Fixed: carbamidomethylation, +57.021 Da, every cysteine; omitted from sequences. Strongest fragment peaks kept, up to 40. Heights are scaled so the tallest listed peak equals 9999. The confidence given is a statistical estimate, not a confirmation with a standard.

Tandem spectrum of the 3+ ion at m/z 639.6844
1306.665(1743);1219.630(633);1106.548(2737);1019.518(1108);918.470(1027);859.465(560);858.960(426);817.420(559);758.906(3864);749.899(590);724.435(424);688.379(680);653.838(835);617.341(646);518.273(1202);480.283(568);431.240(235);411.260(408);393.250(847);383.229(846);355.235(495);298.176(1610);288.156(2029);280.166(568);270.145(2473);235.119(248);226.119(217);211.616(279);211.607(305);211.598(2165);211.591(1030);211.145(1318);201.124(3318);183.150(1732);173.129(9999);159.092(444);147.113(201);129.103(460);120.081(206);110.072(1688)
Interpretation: SLSLPLSISTTEAVSFHK
Confidence: firm, 99%
Chemical formula: C86H141N21O28
Theoretical neutral mass: 1916.0255 Da
Share of listed intensity explained: 87%
Backbone bonds with an ion: 14 of 17
Taxon: Homo sapiens
Measured neutral mass: 1916.031 Da
Fragment matches: [(110.072, "Imm-H"), (120.081, "Imm-F"), (129.103, "y1-H2O+"), (147.113, "y1+"), (173.129, "a2+"), (183.150, "int LP-CO"), (201.124, "b2+"), (211.145, "int LP"), (270.145, "b3-H2O+"), (280.166, "int SLP-H2O"), (288.156, "b3+"), (298.176, "int SLP"), (383.229, "b4-H2O+"), (411.260, "int LSLP"), (431.240, "y3+"), (480.283, "b5-H2O+"), (518.273, "y4+"), (617.341, "y5+"), (653.838, "y12++"), (688.379, "y6+"), (749.899, "y14-H2O++"), (758.906, "y14++"), (817.420, "y7+"), (858.960, "y16++"), (859.465, "y16++ M+1"), (918.470, "y8+"), (1019.518, "y9+"), (1106.548, "y10+"), (1219.630, "y11+"), (1306.665, "y12+")]

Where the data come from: The sample was sourced from Homo sapiens. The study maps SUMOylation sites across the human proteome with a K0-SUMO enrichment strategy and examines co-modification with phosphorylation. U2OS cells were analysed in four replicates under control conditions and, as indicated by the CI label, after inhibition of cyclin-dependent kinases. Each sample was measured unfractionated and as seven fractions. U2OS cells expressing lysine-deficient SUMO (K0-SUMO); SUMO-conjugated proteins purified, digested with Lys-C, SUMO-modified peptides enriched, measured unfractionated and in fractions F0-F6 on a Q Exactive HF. The sample: strain: U2OS; material: cells; extract: SUMO-modified peptides enriched; method: Q Exactive HF, fractionated; fraction: fraction 6. Ions fragmented via HCD.